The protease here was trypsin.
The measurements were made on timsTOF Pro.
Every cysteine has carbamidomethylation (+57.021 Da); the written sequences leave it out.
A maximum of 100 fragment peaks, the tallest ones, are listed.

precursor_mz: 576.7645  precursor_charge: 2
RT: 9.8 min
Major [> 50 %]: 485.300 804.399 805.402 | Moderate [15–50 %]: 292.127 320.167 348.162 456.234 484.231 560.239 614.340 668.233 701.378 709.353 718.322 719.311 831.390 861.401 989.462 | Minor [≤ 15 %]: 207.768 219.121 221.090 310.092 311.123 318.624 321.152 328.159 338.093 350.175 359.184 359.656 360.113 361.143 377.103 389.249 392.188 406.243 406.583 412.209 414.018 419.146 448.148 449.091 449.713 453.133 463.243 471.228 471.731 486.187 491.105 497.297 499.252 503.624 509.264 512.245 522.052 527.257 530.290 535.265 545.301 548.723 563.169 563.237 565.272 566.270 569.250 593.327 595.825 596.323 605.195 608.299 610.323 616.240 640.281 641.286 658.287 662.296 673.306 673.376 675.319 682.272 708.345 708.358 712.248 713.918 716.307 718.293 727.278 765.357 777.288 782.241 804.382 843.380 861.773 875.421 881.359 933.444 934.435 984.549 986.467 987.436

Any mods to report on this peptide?
No modifications to list.

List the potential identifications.
YGACSEPLAGK (99%)

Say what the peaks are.
b(2) = 221.090, b(3) = 292.127, y(5) = 485.300, y(6)-H2O = 596.323, y(6) = 614.340, b(6) = 668.233, y(7) = 701.378, y(8)-H2O = 843.380, y(8) = 861.401, y(10) = 989.462

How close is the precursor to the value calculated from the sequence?
Compared with the calculated m/z (576.7713), the error amounts to -11.8 ppm.

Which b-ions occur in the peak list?
b2, b3 and b6.

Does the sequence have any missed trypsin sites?
The peptide contains none.

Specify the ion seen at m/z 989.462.
What appears at m/z 989.462 is y(10), namely the last 10 residues (GACSEPLAGK), charge 1+.